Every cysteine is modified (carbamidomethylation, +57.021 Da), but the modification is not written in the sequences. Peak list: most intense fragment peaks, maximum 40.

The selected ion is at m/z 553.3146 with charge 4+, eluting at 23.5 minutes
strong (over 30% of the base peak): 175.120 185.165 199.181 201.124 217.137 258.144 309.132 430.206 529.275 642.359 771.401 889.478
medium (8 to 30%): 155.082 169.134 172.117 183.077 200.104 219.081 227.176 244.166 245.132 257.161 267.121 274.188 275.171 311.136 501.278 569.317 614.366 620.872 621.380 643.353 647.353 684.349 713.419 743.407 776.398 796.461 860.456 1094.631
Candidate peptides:
1. SRGEVLEAQAQADRLVLVQK (fairly confident, 90%)
Modifications: none; Chemical formula: C94H164N30O31; Theoretical neutral mass: 2209.2179 Da; Precursor mass error: +5.2 ppm; Backbone bonds with an ion: 7 of 19; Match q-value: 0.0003; Precursor neutral mass: 2209.229 Da; Stretches of unproven order: S1-E4, A8-Q9, A10-V16, L17-V18, Q19-K20
Peak annotations:
244.166  y4++
257.161  y2-H2O
258.144  y2-NH3
275.171  y2
430.206  b4
501.278  a5
529.275  b5
614.366  a6
620.872  y11++
621.380  y11++ 13C
642.359  b6
743.407  a7
771.401  b7

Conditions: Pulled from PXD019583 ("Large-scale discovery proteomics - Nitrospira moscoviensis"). The origin of the sample is Nitrospira moscoviensis. The protein sample was treated with trypsin for digestion. Instrument for these spectra: Q Exactive.